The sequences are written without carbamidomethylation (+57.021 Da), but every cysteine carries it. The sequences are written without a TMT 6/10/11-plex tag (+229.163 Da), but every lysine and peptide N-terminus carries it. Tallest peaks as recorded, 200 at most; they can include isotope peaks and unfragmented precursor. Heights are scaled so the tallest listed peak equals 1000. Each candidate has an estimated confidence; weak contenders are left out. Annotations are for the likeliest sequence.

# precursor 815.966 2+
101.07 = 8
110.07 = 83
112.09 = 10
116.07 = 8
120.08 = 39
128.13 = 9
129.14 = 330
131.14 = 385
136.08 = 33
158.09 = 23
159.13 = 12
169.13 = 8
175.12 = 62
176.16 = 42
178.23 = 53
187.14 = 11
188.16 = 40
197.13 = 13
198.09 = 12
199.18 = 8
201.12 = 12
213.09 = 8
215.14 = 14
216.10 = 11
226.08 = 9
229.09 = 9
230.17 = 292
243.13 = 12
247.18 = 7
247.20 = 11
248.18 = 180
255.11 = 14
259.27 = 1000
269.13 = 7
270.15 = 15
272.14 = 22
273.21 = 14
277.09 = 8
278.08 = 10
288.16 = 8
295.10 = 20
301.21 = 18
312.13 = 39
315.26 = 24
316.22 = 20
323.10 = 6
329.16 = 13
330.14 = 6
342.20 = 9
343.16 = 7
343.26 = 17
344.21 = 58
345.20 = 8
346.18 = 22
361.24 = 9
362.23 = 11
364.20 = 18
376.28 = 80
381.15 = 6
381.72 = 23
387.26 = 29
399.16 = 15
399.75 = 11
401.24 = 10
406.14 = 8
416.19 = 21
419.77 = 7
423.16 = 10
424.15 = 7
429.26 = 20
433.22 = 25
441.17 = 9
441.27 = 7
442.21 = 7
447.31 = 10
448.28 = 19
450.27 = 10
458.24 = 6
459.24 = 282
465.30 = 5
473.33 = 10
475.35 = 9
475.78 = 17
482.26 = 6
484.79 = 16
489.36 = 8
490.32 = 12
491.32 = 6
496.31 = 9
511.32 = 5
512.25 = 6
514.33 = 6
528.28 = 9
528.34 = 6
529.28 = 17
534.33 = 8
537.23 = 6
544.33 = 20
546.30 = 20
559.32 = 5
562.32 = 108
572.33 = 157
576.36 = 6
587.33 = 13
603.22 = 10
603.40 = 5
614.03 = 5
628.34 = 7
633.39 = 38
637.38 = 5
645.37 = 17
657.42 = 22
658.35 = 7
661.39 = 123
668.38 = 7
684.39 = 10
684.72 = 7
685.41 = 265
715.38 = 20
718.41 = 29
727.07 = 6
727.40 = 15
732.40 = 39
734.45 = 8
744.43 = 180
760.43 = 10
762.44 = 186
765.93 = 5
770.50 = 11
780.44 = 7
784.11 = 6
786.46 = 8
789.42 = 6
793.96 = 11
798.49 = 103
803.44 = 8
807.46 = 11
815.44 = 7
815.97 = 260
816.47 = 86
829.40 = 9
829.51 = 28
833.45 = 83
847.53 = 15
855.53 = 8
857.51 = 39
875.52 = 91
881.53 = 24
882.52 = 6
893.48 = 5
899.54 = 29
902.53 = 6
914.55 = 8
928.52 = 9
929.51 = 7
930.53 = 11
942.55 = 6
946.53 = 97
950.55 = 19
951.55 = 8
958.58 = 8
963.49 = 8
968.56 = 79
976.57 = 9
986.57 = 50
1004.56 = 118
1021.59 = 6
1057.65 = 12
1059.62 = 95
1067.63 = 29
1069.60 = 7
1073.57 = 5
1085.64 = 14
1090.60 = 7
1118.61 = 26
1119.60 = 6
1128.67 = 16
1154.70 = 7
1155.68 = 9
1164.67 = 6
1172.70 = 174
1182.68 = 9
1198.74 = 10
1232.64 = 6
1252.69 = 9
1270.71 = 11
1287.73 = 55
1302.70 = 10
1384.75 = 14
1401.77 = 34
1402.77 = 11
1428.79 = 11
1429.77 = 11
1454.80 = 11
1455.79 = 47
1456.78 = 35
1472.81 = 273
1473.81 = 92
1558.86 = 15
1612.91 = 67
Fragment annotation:
tag reporter	131.14
tag reporter	129.14
intact tag	230.17
b2	459.24
b4	685.41
prec^2+	815.97
y11	1172.70
b3	572.33
b5	798.49
y9	946.53
y10	1059.62
prec^2+ isotope	816.47
y8	833.45
b7-H2O	968.56
y1	175.12
b1	344.21
y12	1287.73
b7	986.57
y7	732.40
b8-H2O	1067.63
b6	899.54
y4	433.22
b6-H2O	881.53
y1-NH3	158.09
y2-NH3	272.14
a4	657.42
y3	346.18
y4-NH3	416.19
y5	546.30
y7-NH3	715.38
a3	544.33
a1	316.22
y6	645.37
y5-NH3	529.28
internal-TSV-H2O	270.15
b8	1085.64
y3-NH3	329.16
a8	1057.65
a5	770.50
prec-NH3^2+	807.46
y12-NH3	1270.71
immonium R-NH3	112.09
b9	1198.74
internal-ITSV	401.24
y11-NH3	1155.68
internal-DLL	342.20
y9-H2O	928.52
tag reporter	128.13
a7	958.58
internal-TSV	288.16
b2-NH3	442.21
y9-NH3	929.51
b4-NH3	668.38
y11-H2O	1154.70
y6-NH3	628.34
b6-NH3	882.52
Putative peptide: NDLLITSVLSGNR
Match confidence: high
Alternative assignments: -
Backbone bonds with an ion: 11 of 12
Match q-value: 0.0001
From protein: Aconitate hydratase A (citB, P09339)
Position in protein: 537-549
Protein's organism: Bacillus subtilis
Observed mass: 1629.917 Da
Order taken from the database: G11-N12

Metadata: Biological source: Bacillus subtilis PY79. Recorded for this sample: strain: PY79; material: mature spores; extract: high pH reversed-phase peptide fraction; fraction: 6. enzyme=trypsin. Spectra were acquired on Orbitrap Fusion.